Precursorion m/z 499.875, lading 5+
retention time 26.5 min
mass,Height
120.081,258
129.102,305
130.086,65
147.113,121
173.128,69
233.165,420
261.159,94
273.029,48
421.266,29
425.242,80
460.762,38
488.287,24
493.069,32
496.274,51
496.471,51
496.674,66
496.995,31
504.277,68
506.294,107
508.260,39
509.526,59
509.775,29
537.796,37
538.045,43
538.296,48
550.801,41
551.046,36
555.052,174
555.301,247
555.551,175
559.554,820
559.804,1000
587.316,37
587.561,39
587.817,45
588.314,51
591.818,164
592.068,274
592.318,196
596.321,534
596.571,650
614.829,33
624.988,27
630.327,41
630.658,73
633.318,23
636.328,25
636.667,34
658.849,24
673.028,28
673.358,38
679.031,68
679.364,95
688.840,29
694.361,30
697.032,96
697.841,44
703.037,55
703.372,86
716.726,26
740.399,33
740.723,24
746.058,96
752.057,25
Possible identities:
1. LFSLKQQKKEEESAGGTKGSSKK | very high
Modified residues: none
Elemental formula: C107H183N31O37
Calculated monoisotopic mass: 2494.3391 Da
Intensity explained: 28%
Species: Homo sapiens
Measured neutral mass: 2494.339 Da
Residues whose order the peaks leave open: L1-F2, Q6-K8, G15-K18, G19-K22
Interpreted peaks: {"immonium F": 120.081, "y1-H2O": 129.102, "y1-NH3": 130.086, "y1": 147.113, "a2": 233.165, "b2": 261.159, "y9^2": 425.242, "y10^2": 460.762, "y5-H2O": 488.287, "p-H2O^5": 496.274, "p-NH3^5": 496.471, "p-NH3^5 iso1": 496.674, "y11^2": 504.277, "y5": 506.294, "y15^3": 508.260, "y13^2": 633.318, "y18^3": 636.328, "y18^3 iso1": 636.667, "y19^3": 679.031, "y19^3 iso1": 679.364, "y14-H2O^2": 688.840, "y14^2": 697.841, "y20^3": 716.726}

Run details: Origin (species): Homo sapiens. The peptides result from digestion with trypsin. Fragmentation = HCD.